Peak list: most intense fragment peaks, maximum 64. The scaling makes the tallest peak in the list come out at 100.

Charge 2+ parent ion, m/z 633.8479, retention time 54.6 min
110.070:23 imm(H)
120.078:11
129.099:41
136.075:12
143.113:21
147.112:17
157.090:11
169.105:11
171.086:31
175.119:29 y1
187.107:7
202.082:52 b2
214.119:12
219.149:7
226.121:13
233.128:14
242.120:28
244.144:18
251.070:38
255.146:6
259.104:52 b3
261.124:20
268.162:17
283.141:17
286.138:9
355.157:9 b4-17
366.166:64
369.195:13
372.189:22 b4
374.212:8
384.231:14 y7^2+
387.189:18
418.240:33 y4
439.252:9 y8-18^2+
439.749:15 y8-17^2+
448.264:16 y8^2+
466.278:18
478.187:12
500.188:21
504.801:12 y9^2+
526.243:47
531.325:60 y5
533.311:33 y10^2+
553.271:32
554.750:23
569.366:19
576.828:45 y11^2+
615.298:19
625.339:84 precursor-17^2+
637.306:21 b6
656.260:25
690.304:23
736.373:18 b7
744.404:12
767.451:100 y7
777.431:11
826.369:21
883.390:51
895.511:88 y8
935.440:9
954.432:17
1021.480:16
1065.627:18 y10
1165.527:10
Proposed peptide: NSGIQHVIATAR (prob. 0.99)
Modifications: none
Precursor mass error: -2.2 ppm
Intensity explained: 47%
Protein: NAD(P)-binding protein (HPBE_LOCUS7101, A0A183FJC2)

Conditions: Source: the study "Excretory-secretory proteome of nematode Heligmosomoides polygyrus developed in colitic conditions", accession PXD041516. Source species: Heligmosomoides polygyrus bakeri. The sample: material: excretory-secretory products; time: L4 stage (6 days post infection). enzyme=trypsin. The measurements were made on LTQ Orbitrap Elite.